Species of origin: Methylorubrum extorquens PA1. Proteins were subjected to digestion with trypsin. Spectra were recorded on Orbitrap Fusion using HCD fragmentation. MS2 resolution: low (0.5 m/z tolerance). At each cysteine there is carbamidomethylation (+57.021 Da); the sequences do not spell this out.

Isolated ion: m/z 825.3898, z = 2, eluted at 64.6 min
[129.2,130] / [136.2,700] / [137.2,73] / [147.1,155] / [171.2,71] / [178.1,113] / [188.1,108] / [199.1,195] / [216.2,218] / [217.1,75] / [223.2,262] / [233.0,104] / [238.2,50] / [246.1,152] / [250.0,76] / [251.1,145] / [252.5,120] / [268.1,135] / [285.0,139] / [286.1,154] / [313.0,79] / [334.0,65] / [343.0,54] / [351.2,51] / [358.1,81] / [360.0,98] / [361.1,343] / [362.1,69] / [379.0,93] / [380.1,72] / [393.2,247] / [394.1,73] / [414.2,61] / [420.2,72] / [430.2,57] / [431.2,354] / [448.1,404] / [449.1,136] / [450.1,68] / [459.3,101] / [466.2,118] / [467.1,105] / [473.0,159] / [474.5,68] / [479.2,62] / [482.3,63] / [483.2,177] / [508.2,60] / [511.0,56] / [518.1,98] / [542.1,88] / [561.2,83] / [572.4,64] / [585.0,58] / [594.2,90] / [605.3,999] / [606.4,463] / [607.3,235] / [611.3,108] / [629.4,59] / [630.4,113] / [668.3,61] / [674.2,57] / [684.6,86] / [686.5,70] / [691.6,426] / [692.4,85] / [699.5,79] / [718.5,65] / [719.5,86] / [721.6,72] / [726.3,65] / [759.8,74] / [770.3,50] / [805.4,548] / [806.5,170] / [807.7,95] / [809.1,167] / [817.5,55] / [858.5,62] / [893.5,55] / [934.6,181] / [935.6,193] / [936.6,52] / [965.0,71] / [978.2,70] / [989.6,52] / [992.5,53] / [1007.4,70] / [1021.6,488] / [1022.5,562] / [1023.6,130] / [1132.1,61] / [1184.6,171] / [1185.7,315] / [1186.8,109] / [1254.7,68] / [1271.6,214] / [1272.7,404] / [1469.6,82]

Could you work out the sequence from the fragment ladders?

Charge 2+ and m/z 825.3898 put the neutral mass of the precursor at 1648.765 Da.

The y-ion series, read from the C-terminus, with a start of 19.018 (water plus a proton):
y1 147.1: +128.1 = K/Q
y2 246.1: +99.0 = V
y3 393.2: +147.1 = F
y4 508.2: +115.0 = D
y5 605.3: +97.1 = P
y6 718.5: +113.2 = L/I
y7 805.4: +86.9 = S
y8 934.6: +129.2 = E
y9 1021.6: +87.0 = S
y10 1184.6: +163.0 = Y
y11 1271.6: +87.0 = S
Difference between MH+ and the last y ion: 378.2 = a gap, not read here

b fragments, read from the N-terminus, starting with one proton (1.007):
b2 251.1: +250.1 = a gap that may be H + L/I, or S + Y (this step gives no order)
b4 466.2: +215.1 = a gap that may be K/Q + S, or N + T (this step gives no order)
b5 629.4: +163.2 = Y

Joining the ladders at b 251.1 and y 1271.6: 128.1 = K/Q

From these steps alone: [250.1](K/Q)SYSESLPDFV(K/Q). Read L as L or I.

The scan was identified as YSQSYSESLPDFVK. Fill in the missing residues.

The gap of 250.1 is YS, calculated 250.095.
The peptide's calculated mass is 1648.762 Da.

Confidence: confident
Fragment ions:
605.3	y5
805.4	y7
1021.6	y9
606.4	y5 isotope
448.1	b4-H2O
361.1	b3-H2O
223.2	a2
393.2	y3
1271.6	y11
934.6	y8
1184.6	y10
806.5	y7 isotope
147.1	y1
246.1	y2
251.1	b2
129.2	y1-H2O
466.2	b4
611.3	b5-H2O
233.0	b2-H2O
394.1	y3 isotope
1254.7	y11-NH3
718.5	y6
508.2	y4
629.4	b5
351.2	a3